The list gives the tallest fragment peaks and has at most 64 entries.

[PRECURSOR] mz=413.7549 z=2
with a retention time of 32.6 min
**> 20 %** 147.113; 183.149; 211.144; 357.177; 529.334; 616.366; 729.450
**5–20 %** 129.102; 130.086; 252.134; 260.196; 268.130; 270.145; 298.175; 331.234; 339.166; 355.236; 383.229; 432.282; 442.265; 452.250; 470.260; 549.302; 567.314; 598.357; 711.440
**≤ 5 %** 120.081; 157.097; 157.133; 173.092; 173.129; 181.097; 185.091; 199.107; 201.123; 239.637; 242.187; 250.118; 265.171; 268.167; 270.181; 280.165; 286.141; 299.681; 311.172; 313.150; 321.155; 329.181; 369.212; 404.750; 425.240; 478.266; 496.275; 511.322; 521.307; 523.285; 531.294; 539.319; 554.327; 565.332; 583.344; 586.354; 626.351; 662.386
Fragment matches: y1+ 147.113, y2+ 260.196, y3+ 331.234, y4+ 432.282, y5+ 529.334, y5++ 265.171, y6+ 616.366, y7+ 729.450, b2+ 211.144, b3+ 298.175, b5+ 496.275, b6+ 567.314, y1-H2O+ 129.102, y1-NH3+ 130.086, y2-H2O+ 242.187, y5-H2O+ 511.322, y6-H2O+ 598.357, y6-H2O++ 299.681, y7-H2O+ 711.440, b3-H2O+ 280.165, b5-H2O+ 478.266, b6-H2O+ 549.302, b7-H2O+ 662.386, a2+ 183.149, a3+ 270.181, a6+ 539.319, precursor-H2O++ 404.750, internal SP-CO 157.097, internal TA 173.092, internal LS-CO 173.129, internal PT-H2O 181.097, internal SP 185.091, internal PT 199.107, internal LS 201.123, internal PTA-H2O 252.134, internal SPT-H2O 268.130, internal PTA 270.145, internal SPT 286.141, internal SPTA 357.177, internal PTAI 383.229
Leading candidate: PLSPTAIK
P(correct): 99%
Molecular formula: C38H67N9O11 | Bond coverage: 7 of 7 | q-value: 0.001 | Observed mass: 825.495 Da | Order not fixed by the main ion series: none

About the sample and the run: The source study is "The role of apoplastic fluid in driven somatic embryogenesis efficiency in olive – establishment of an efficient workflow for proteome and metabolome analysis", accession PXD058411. organism=Olea europaea subsp. europaea. Sample details: strain: cultivar Galega vulgar, embryogenic line; material: conditioned culture medium (secretome). The digesting enzyme was trypsin. The spectra were recorded on Orbitrap Exploris 240.